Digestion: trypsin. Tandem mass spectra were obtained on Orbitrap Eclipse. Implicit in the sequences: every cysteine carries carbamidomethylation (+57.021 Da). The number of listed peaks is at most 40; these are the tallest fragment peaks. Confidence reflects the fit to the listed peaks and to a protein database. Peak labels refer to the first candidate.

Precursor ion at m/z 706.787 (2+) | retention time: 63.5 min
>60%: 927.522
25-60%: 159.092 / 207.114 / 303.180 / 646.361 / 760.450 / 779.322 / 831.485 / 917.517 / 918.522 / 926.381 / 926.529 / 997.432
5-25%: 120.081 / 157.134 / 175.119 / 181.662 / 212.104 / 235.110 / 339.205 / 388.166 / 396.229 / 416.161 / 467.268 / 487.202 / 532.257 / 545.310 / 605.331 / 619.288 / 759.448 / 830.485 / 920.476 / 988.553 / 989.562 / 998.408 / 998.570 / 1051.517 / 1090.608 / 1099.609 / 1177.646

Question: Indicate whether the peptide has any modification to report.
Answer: No, nothing to report.

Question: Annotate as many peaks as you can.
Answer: 175.119 is y1, 303.180 is y2, 532.257 is y5, 619.288 is y6, 779.322 is y7, 926.381 is y8, 997.432 is y9, 416.161 is b4, 487.202 is b5, 388.166 is a4, 120.081 is F immonium, 159.092 is W immonium

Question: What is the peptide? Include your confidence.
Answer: DGGWAFCSGGDQR (99%)

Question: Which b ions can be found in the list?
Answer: b4 and b5.